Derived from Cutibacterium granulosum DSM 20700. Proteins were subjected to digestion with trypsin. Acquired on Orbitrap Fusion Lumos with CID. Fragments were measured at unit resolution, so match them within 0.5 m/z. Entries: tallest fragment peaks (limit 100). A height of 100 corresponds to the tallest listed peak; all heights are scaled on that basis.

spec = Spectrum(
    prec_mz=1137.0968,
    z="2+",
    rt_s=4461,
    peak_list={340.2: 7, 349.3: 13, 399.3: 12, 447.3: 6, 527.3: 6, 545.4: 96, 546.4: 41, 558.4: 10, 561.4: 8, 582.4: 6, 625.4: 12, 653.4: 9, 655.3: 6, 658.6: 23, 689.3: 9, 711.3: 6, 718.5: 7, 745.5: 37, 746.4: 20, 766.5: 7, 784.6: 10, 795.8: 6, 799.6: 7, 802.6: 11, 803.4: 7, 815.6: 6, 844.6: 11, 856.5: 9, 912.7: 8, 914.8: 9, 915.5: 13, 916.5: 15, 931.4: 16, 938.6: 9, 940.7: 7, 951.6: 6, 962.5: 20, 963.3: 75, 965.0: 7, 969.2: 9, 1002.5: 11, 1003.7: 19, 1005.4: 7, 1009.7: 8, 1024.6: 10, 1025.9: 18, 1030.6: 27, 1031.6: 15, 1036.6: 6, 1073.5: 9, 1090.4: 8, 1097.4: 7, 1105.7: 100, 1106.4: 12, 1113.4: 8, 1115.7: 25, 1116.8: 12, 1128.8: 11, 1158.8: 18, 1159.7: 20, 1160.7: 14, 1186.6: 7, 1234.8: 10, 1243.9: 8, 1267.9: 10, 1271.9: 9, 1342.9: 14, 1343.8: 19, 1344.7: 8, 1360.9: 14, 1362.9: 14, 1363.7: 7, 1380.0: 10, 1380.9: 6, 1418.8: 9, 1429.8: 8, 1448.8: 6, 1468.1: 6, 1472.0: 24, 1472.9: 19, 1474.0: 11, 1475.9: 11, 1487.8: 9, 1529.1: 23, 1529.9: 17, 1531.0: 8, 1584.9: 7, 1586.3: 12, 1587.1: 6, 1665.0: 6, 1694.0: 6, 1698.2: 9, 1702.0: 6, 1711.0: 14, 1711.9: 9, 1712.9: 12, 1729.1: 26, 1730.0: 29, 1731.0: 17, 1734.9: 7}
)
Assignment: M[Oxidation]SDPELIEAIKDAVSIPVMAK
P(correct): 99%
Modifications: oxidation on M1 | Elemental formula: C99H169N23O33S2 | Monoisotopic mass: 2272.1695 Da | Precursor error: +4.2 ppm | Share of listed intensity explained: 44% | Cleavages seen: 14 of 20 | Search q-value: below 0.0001 | Taxon: Cutibacterium granulosum | Precursor neutral mass: 2272.179 Da | Order not shown by the fragments: M1-P4, P17-V18, M19-K21
Labelled peaks: 545.4 -> y(5), 546.4 -> y(5) 13C, 745.5 -> y(7), 1730.0 -> b(16) 13C, 1030.6 -> y(10), 1729.1 -> b(16), 1115.7 -> b(10), 1472.0 -> y(14), 658.6 -> y(6), 1529.1 -> b(14), 746.4 -> y(7) 13C, 1472.9 -> y(14) 13C, 1158.8 -> y(11), 931.4 -> b(8), 1031.6 -> y(10) 13C, 1711.0 -> b(16)-H2O, 1342.9 -> y(13), 349.3 -> y(3), 915.5 -> y(9), 1116.8 -> b(10) 13C, 1002.5 -> b(9), 844.6 -> y(8), 802.6 -> b(7), 784.6 -> b(7)-H2O, 558.4 -> b(5)-H2O, 689.3 -> b(6), 1698.2 -> y(16), 1271.9 -> y(12), 1429.8 -> b(13), 1243.9 -> b(11), 1584.9 -> y(15), 803.4 -> b(7) 13C, 447.3 -> b(4)